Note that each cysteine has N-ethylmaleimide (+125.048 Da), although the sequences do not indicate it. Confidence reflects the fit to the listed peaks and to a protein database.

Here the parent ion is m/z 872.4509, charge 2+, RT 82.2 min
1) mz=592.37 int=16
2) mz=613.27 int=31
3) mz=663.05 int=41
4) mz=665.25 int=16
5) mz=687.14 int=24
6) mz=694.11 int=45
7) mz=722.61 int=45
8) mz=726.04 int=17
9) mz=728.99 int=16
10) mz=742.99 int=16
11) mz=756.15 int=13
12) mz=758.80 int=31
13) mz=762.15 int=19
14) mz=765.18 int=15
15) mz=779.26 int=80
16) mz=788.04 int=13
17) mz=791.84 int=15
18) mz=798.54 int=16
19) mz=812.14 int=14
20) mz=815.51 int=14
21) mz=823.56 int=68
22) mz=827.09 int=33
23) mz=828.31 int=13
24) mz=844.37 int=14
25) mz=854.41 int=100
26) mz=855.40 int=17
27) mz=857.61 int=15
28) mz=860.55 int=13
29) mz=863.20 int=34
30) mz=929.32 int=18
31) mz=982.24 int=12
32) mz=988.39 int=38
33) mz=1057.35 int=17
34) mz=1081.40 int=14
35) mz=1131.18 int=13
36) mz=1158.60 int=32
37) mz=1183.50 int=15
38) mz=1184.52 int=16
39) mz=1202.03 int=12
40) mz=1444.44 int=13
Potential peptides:
1. SVLGPGNMLLVNTDEGK (90%)
Mods: none
Calculated monoisotopic mass: 1742.8873 Da
Precursor mass error: -0.0 ppm
Matched intensity: 35%
Bond coverage: 6 of 16
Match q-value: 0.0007
Measured neutral mass: 1742.887 Da
Peaks accounted for:
779.26  y15²⁺
722.61  y14²⁺
694.11  y13²⁺
663.05  y6
988.39  y9
863.20  prec-H2O²⁺
762.15  y7
1081.40  b11
1444.44  y14
756.15  b8
982.24  b10

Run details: Proteins were subjected to digestion with trypsin. Setup: Orbitrap Fusion Lumos, CID. Fragment m/z values are accurate only to about 0.5.